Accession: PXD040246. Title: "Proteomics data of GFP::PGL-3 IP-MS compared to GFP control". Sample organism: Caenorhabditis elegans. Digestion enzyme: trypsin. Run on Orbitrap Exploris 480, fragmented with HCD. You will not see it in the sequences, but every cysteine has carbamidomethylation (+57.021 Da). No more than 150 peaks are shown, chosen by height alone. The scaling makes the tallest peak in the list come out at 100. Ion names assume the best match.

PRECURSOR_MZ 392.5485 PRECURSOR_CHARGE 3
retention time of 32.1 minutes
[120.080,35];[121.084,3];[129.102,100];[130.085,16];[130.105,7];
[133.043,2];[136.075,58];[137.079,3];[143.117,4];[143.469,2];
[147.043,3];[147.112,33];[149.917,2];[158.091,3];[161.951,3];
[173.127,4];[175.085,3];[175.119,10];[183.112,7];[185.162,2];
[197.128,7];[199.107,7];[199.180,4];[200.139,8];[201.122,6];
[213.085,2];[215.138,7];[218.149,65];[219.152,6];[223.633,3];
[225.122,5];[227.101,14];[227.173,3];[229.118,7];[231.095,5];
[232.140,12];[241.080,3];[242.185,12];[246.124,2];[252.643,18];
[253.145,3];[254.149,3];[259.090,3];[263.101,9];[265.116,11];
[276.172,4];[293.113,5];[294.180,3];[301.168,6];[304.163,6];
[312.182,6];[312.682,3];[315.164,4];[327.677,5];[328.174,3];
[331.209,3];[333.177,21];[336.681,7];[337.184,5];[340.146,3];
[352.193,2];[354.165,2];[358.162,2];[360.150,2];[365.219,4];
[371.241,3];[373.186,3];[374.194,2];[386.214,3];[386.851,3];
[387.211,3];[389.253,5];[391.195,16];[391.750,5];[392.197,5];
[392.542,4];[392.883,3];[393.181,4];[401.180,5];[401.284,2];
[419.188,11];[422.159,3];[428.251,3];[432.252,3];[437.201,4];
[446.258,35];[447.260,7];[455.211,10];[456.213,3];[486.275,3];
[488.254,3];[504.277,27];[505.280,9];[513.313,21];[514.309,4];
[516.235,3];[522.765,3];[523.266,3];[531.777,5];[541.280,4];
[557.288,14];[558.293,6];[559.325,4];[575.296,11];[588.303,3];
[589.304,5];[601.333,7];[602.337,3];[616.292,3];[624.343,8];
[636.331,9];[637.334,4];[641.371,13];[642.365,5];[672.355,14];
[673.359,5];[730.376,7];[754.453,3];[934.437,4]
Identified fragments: 120.08 immonium F; 121.08 immonium F 13C; 129.10 y1-H2O+; 130.09 y1-NH3+; 130.11 y1-H2O+ 13C; 147.11 y1+; 199.11 PE-CO internal; 200.14 y2-H2O+; 201.12 y2-NH3+; 213.09 DP internal; 218.15 y2+; 219.15 y2+ 13C; 223.63 y4++; 227.10 PE internal; 229.12 LD internal; 242.19 b2+; 252.64 b4++; 253.15 b4++ 13C; 263.10 FD internal; 301.17 b5++; 315.16 y3-H2O+; 327.68 y6-H2O++; 333.18 y3+; 336.68 y6++; 337.18 y6++ 13C; 360.15 FDP internal; 371.24 b3-H2O+; 389.25 b3+; 391.20 KFD internal; 392.20 KFD internal 13C; 428.25 y4-H2O+; 446.26 y4+; 447.26 y4+ 13C; 455.21 DPEL internal; 456.21 DPEL internal 13C; 486.28 b4-H2O+; 504.28 b4+; 505.28 b4+ 13C; 522.77 y9-H2O++; 523.27 y9-H2O++ 13C; 531.78 y9++; 557.29 y5-H2O+; 558.29 y5-H2O+ 13C; 575.30 y5+; 601.33 b5+; 602.34 b5+ 13C; 672.36 y6+; 673.36 y6+ 13C; 730.38 b6+; 934.44 y8+
Proposed peptides:
* LKFDPELDAK, 0.99
Modified residues: none
Chemical formula: C54H86N12O17
Calculated monoisotopic mass: 1174.6234 Da
Error: +0.2 ppm
Intensity explained: 62%
Cleavages seen: 9 of 9
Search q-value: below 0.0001
Organism: Caenorhabditis elegans
Precursor neutral mass: 1174.624 Da